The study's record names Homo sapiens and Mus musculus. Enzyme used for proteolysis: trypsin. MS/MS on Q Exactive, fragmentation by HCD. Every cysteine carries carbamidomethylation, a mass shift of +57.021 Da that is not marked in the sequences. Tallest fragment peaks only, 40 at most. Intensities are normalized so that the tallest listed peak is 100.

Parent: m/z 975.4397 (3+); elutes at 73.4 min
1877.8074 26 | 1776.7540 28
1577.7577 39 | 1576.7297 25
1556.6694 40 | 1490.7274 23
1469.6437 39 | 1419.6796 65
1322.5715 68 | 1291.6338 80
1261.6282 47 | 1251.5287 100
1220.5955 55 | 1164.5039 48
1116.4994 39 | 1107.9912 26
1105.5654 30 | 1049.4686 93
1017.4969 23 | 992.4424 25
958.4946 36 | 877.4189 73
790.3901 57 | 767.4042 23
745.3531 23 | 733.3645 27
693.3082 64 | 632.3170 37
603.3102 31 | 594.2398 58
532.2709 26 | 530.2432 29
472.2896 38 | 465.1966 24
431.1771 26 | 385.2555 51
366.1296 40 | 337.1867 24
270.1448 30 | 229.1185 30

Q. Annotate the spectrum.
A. 229.1185: int VE, 366.1296: b3, 385.2555: y3, 431.1771: int SDVE, 465.1966: b4, 472.2896: y4, 594.2398: b5, 632.3170: y5, 693.3082: b6, 733.3645: y6, 790.3901: y7, 877.4189: y8, 992.4424: y9, 1049.4686: y10, 1107.9912: y22-NH3^2, 1116.4994: y22^2, 1164.5039: y11, 1251.5287: y12, 1322.5715: y13, 1469.6437: y14, 1556.6694: y15, 1776.7540: y17, 1877.8074: y18

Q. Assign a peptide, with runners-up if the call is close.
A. YSDVEVPASVTGYSFASDGDSGTCSPLR
Confidence: 99%

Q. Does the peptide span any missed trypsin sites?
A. Count: 0.

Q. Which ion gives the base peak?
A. The m/z 1251.5287 peak is y12, meaning the last 12 residues (SDGDSGTCSPLR), charge 1+.

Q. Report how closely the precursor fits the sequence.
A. Using the theoretical m/z of 975.4345, one obtains an error of +5.3 ppm.

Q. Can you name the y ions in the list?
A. y3, y4, y5, y6, y7, y8, y9, y10, y11, y12, y13, y14, y15, y17, y18 and y22.